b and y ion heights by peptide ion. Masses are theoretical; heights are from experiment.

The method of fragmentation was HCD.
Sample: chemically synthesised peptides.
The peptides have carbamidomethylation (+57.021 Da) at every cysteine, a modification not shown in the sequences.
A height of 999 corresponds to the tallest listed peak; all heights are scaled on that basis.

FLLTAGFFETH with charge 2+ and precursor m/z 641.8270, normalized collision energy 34
156.077 397 y1
257.124 477 y2
261.160 999 b2
340.656 7 y5++
374.244 69 b3
386.167 181 y3
404.685 2 y7++
455.209 9 y8++
475.292 34 b4
511.751 3 y9++
533.235 202 y4
546.329 7 b5
603.350 3 b6
680.304 72 y5
737.325 291 y6
808.362 254 y7
909.410 310 y8
1022.494 216 y9
1135.578 15 y10

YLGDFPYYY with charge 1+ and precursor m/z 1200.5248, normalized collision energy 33
182.081 36 y1
277.155 265 b2
334.176 72 b3
345.145 985 y2
449.203 394 b4
508.208 118 y3
596.271 141 b5
605.261 999 y4
693.324 78 b6
752.329 173 y5
856.388 80 b7
1019.451 38 b8

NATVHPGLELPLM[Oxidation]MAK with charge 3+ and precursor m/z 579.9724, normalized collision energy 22
147.113 87 y1
186.087 241 b2
353.685 504 y6++
410.227 49 y7++
460.235 102 b9++
516.777 38 b10++
608.327 143 y11++
609.310 41 y5
676.857 46 y12++
706.363 806 y6
726.391 221 y13++
776.915 999 y14++
812.433 298 y15++
819.447 89 y7
919.463 194 b9
1032.547 89 b10